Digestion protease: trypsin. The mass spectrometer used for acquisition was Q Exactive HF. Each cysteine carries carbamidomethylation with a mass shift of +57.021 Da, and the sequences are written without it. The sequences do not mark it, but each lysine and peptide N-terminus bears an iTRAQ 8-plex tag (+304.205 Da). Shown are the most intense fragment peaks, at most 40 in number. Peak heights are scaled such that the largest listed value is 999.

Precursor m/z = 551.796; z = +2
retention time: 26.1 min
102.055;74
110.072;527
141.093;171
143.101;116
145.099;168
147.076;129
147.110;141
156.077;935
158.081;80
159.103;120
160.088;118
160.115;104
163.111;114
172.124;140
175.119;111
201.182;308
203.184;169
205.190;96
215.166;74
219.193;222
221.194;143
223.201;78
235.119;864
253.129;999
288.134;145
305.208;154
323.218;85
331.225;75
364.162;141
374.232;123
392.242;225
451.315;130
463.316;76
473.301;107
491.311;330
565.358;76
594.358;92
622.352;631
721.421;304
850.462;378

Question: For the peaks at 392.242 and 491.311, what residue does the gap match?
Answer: Taking the difference yields 99.069, in agreement with valine (V), residue mass 99.068.

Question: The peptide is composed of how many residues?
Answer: Its length is 7 residues.

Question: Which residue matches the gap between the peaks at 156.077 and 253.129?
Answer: A residue mass of 97.053, that of proline (P), matches the observed gap of 97.052.

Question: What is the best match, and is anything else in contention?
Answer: SVMVEPH
Conf.: confident, 99%

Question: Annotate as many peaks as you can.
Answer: y_2 253.129, y_1 156.077, y_2-H2O 235.119, b_3 622.352, Imm-H 110.072, b_5 850.462, b_2 491.311, b_4 721.421, b_1 392.242, y_3-H2O 364.162, b_2-H2O 473.301, a_3 594.358, a_2 463.316, Imm-E 102.055

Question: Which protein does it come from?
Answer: rRNA 2'-O-methyltransferase fibrillarin (C7M84_011161, A0A3R7Q7K5), residues 83 to 89.

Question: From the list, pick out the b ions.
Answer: b1, b2, b3, b4 and b5.